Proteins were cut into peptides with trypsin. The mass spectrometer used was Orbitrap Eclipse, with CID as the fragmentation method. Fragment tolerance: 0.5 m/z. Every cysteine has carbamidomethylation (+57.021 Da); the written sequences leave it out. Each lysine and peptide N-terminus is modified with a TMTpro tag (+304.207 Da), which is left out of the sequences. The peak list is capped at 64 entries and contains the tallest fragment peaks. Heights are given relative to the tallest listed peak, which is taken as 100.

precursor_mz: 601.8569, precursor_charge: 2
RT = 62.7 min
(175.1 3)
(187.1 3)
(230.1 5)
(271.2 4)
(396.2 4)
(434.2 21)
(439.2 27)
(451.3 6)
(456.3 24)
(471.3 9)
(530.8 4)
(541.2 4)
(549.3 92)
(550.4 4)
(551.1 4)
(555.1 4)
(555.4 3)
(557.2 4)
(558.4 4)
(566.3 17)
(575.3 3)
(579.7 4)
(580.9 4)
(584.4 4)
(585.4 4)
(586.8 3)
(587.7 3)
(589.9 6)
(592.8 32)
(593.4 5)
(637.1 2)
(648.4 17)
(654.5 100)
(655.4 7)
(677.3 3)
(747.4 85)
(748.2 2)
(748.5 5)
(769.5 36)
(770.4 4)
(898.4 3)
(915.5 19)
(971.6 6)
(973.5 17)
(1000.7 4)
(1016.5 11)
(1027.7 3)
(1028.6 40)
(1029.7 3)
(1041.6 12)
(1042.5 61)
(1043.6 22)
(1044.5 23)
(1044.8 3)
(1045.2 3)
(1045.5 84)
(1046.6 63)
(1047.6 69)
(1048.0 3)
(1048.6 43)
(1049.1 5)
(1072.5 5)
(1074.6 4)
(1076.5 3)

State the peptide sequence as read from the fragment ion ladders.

Precursor neutral mass is 1201.699 Da (m/z 601.8569, charge state 2+).

Starting from water plus a proton (19.018), the y series reads from the C-terminus:
y1 175.1: +156.1 = R
y? 456.3: +281.2 = residues not identified by this step
y? 555.4: +99.1 = V
y? 654.5: +99.1 = V
y? 769.5: +115.0 = D
Step from the final y ion to the whole peptide (MH+): 433.2 = E with the terminal +304.21

b ladder as read from the N-terminus, with a proton (1.007) as the base:
b1 434.2: +433.2 = E with the terminal +304.21
b2 549.3: +115.1 = D
b3 648.4: +99.1 = V
b4 747.4: +99.0 = V
b6 915.5: +168.1 = a gap that fits A + P (order open)
b7 1028.6: +113.1 = L/I
Step from the final b ion to the whole peptide (MH+ - H2O): 156.1 = R

These steps get as far as EDVV(168.1 Da)LR, leaving the gaps open. L stands for leucine or isoleucine, which have the same mass.

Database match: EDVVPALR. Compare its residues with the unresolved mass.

- PA: calculated 168.090, observed 168.1
Peptide mass: 1201.699 Da (calculated).

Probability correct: 0.99
Labelled peaks: 175.1 y1, 456.3 y4, 555.4 y5, 654.5 y6, 769.5 y7, 434.2 b1, 549.3 b2, 648.4 b3, 747.4 b4, 915.5 b6, 1028.6 b7, 271.2 y2-NH3, 439.2 y4-NH3, 592.8 precursor-H2O^2, 550.4 b2 13C, 655.4 y6 13C, 770.4 y7 13C, 1029.7 b7 13C